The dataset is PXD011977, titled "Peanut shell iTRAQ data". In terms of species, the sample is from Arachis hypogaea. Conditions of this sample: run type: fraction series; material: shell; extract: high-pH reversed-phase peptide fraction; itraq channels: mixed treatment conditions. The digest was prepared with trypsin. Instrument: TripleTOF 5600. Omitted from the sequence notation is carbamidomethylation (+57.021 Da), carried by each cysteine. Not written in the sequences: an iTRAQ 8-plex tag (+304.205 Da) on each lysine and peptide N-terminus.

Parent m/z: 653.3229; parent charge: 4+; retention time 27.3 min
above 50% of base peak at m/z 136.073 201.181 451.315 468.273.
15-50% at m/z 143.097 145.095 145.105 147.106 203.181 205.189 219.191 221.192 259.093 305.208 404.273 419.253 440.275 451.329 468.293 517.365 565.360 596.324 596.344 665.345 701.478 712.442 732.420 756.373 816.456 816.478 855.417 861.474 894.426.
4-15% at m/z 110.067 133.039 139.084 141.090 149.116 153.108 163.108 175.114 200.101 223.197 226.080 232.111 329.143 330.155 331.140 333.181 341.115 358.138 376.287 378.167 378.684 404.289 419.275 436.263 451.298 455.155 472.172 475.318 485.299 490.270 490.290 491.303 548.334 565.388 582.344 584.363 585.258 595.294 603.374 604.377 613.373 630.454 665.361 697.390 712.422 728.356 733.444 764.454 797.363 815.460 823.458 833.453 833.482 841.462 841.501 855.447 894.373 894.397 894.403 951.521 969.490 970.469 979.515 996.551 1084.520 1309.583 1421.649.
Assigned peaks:
m/z 136.073: immonium Y
m/z 358.138: internal NDQ
m/z 440.275: a1
m/z 451.315: y1
m/z 468.273: b1
m/z 548.334: y2-NH3
m/z 565.360: y2
m/z 596.344: b2
m/z 712.422: y3
m/z 728.356: a3
m/z 756.373: b3
m/z 823.458: y4-H2O
m/z 841.462: y4
m/z 855.447: b4
m/z 951.521: y5-H2O
m/z 969.490: b5
m/z 1084.520: b6
m/z 1309.583: b8-NH3
Suggested sequence: YQCVNDQNLMAQEFNK, 99%
Molecular formula: C98[13C]14H176N30[15N]2O35S2; Precursor error: -7.8 ppm; Intensity explained: 28%; Bond coverage: 10 of 15; Precursor neutral mass: 2609.262 Da